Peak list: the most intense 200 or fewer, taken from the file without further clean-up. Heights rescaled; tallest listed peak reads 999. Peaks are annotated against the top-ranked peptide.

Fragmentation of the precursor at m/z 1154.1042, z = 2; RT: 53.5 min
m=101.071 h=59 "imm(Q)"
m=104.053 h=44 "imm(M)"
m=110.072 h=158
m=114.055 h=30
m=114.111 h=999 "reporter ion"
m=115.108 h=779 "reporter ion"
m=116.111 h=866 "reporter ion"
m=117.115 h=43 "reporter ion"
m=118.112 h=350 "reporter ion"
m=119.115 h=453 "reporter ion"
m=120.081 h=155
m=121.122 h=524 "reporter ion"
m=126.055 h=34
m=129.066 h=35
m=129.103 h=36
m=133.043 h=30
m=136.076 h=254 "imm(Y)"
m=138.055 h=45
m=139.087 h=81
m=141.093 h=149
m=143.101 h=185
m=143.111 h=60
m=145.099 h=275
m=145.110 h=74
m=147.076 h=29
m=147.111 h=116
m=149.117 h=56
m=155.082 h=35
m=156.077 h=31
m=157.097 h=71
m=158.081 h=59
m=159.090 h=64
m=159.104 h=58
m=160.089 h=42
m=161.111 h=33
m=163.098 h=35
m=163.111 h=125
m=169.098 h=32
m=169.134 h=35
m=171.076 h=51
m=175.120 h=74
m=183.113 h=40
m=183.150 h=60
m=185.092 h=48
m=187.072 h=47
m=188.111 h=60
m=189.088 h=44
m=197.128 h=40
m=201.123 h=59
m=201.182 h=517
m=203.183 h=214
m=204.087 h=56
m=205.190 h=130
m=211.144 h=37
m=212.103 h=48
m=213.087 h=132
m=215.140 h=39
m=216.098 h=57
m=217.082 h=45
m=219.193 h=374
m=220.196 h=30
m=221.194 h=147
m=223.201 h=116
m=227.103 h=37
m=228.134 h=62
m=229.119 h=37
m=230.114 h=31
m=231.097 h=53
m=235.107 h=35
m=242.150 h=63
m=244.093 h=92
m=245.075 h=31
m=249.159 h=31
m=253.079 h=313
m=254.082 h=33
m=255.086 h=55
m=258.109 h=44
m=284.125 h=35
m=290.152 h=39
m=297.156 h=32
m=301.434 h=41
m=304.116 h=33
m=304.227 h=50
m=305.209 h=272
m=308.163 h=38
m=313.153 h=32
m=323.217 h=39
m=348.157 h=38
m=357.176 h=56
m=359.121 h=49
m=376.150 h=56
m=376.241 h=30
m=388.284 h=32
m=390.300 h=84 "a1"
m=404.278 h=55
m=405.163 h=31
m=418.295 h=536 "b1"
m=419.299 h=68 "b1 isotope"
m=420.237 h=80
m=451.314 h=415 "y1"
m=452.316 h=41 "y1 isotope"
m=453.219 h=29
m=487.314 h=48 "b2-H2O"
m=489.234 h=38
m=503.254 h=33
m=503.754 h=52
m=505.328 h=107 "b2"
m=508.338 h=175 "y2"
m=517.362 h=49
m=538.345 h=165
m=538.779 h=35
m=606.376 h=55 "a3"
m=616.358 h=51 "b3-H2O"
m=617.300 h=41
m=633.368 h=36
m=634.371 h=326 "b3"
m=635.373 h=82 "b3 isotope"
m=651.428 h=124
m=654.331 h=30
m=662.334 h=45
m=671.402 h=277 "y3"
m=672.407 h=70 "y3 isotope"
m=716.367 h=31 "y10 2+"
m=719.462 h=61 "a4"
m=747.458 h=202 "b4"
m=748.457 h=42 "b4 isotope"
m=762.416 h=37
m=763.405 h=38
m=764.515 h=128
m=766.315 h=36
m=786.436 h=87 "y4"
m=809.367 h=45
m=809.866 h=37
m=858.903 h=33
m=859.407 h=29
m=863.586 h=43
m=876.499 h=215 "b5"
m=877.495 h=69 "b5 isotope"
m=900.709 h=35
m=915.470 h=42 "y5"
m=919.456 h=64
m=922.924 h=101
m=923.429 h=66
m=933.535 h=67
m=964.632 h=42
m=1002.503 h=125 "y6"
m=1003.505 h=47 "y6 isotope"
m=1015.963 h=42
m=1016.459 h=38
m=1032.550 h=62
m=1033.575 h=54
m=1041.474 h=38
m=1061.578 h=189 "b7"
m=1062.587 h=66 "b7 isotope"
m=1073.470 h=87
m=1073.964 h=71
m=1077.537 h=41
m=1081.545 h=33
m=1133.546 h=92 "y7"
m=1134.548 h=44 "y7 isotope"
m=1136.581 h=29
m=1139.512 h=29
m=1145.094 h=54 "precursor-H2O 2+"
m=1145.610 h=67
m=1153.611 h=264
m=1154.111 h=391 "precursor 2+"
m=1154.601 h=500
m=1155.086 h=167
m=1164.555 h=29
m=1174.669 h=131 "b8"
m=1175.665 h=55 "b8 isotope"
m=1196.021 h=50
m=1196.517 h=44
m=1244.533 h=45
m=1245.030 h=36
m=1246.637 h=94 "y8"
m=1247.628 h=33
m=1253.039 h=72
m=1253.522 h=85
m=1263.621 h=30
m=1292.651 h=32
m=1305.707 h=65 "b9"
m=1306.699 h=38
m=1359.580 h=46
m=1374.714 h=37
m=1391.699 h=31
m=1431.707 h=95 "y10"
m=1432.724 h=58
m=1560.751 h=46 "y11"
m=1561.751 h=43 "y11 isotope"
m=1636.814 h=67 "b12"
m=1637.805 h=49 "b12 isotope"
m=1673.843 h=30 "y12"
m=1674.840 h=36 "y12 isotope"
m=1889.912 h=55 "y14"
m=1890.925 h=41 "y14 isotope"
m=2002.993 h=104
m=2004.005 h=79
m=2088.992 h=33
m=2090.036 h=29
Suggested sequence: [iTRAQ8plex]-LSEIEGQLMSEDYGK[iTRAQ8plex]
Conf.: 0.99
PTMs: an iTRAQ 8-plex tag on the N-terminus and an iTRAQ 8-plex tag on K15; Calculated monoisotopic mass: 2306.1925 Da; Backbone bonds with an ion: 13 of 14; Species: Penaeus vannamei; Peptide ends: one end was not made by the enzyme; Stretches of unproven order: G6-Q7

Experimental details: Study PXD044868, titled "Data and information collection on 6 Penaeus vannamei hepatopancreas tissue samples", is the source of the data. Biological source: Penaeus vannamei. Experimental condition: material: hepatopancreas; treatment: white spot syndrome virus infection; time: 12 h post infection. Protein cleavage by trypsin. The measurements were made on Q Exactive HF.